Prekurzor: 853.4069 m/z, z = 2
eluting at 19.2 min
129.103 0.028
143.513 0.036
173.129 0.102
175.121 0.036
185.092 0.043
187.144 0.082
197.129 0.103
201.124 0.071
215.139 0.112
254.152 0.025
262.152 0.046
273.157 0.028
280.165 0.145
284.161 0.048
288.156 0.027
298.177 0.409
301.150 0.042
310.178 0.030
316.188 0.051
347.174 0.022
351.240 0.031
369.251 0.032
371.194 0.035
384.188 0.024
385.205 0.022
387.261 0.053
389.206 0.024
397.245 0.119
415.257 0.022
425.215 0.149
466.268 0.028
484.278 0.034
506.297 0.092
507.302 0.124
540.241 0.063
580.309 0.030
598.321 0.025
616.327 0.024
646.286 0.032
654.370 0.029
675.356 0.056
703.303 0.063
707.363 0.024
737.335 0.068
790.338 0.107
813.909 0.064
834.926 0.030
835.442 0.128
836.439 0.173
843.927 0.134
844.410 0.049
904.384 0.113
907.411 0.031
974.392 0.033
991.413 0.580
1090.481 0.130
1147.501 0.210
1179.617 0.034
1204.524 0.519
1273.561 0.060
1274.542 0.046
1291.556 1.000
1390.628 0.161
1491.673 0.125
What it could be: {"ITTVSGGVSNSYDYSR": "99%"}
Mods: none | Formula: C72H112N20O28 | Calculated monoisotopic mass: 1704.7955 Da | Matched intensity: 75% | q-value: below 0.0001 | From protein: Modulator of DNA gyrase (MMP1525, Q6LX28) | Residues: 132-147 | Organism: Methanococcus maripaludis | Neutral mass: 1704.799 Da | Residues the ladder does not order: I1-T2
Assignments: 173.129 internal-TV-CO, 175.121 y1, 187.144 a2, 197.129 b2-H2O, 201.124 internal-TV, 215.139 b2, 262.152 y2, 288.156 internal-TVS, 298.177 b3-H2O, 301.150 internal-VSN, 316.188 b3, 387.261 a4, 389.206 internal-TTVS, 397.245 b4-H2O, 415.257 b4, 425.215 y3, 484.278 b5-H2O, 540.241 y4, 598.321 b7-H2O, 616.327 b7, 646.286 y12 2+, 703.303 y5, 737.335 y14-H2O 2+, 790.338 y6, 844.410 p-H2O 2+, 904.384 y7, 974.392 y8-NH3, 991.413 y8, 1090.481 y9, 1147.501 y10, 1204.524 y11, 1274.542 y12-NH3, 1291.556 y12, 1390.628 y13, 1491.673 y14

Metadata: The study's record names Nitratidesulfovibrio vulgaris str. Hildenborough and Methanococcus maripaludis S2. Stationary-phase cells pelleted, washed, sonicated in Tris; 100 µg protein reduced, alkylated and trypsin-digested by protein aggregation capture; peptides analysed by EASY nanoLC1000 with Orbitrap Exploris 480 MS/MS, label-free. Sample details: treatment: monoculture; material: whole cells; medium: CCMA medium, anaerobic, 37 °C; time: stationary phase. Enzymatic digestion was performed using trypsin. Spectra from Orbitrap Exploris 480, fragmentation method HCD.